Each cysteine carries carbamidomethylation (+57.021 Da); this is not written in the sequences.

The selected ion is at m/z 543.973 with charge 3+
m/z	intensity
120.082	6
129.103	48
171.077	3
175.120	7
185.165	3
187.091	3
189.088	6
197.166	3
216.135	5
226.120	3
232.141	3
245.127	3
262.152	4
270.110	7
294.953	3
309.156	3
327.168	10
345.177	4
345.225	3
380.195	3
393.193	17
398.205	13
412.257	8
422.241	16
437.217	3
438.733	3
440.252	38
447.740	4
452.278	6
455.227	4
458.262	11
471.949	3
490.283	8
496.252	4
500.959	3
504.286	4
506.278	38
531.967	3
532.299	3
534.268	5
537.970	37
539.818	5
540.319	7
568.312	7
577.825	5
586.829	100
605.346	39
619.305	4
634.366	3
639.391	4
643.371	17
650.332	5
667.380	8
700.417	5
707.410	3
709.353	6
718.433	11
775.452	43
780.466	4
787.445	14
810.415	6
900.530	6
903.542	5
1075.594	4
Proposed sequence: ESKLPGDKGLVLMSR
Estimated probability: 99%
Mods: none
Elemental formula: C70H124N20O22S
Calculated mass: 1628.8920 Da
Protein: Calnexin (CANX, P27824)
Protein's organism: Homo sapiens
Precursor neutral mass: 1628.897 Da
Order not fixed by the main ion series: G6-D7
Peak labels:
  586.829 y11²⁺
  775.452 y7
  605.346 y5
  506.278 y4
  440.252 b4-H2O
  537.970 precursor-H2O³⁺
  393.193 y3
  643.371 y12²⁺
  398.205 int(PGDK)
  458.262 b4
  718.433 y6
  327.168 b3-H2O
  175.120 y1
  568.312 int(PGDKGL)
  270.110 int(PGD)
  709.353 b7-H2O
  452.278 y8²⁺
  189.088 a2
  903.542 y8
  700.417 y6-H2O
  216.135 int(SK)
  577.825 y11-H2O²⁺
  1075.594 y10
  262.152 y2
  504.286 b10-H2O²⁺
  447.740 b9-H2O²⁺
  455.227 int(PGDKG)
  345.177 b3
  245.127 y2-NH3
  634.366 y12-H2O²⁺
  500.959 y14³⁺
  471.949 y13³⁺

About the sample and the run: Sampled organism(s): Homo sapiens. For digestion, trypsin was used. Fragment ions were generated by HCD.